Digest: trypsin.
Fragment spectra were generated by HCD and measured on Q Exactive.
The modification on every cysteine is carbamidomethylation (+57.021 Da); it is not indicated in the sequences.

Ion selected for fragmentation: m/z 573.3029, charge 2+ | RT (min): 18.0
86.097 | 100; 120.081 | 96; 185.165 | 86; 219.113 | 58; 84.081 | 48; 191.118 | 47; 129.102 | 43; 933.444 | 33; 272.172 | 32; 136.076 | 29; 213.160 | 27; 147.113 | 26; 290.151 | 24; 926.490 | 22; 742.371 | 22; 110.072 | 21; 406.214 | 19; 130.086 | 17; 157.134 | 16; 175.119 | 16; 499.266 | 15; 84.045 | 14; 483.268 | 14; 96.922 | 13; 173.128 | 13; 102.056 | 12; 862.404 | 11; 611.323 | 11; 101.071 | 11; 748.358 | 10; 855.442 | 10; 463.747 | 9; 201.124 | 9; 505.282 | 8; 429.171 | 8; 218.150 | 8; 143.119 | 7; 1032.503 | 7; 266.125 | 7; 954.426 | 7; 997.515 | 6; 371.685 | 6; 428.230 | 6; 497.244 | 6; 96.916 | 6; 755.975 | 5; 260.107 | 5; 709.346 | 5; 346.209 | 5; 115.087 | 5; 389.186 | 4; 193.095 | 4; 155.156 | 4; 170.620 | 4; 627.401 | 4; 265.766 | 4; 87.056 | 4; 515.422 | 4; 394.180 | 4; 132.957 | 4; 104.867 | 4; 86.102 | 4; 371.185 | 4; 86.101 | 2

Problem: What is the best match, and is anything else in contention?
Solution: LVANNEVCVK
Posterior probability: 0.98
Competing matches: n/a

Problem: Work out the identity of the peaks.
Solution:
86.097: L/I immonium
185.165: a2
84.081: K-NH3 immonium
129.102: y1-H2O
933.444: y8
213.160: b2
147.113: y1
406.214: y3
130.086: y1-NH3
84.045: E-H2O immonium
102.056: E immonium
862.404: y7
748.358: y6
505.282: y4
429.171: internal ANNE
1032.503: y9
389.186: y3-NH3
87.056: N immonium

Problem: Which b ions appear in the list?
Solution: b2.

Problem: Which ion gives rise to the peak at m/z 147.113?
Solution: Peak at m/z 147.113, assigned y1: the last residue (K), charge 1+.

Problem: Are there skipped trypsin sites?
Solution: Zero missed sites.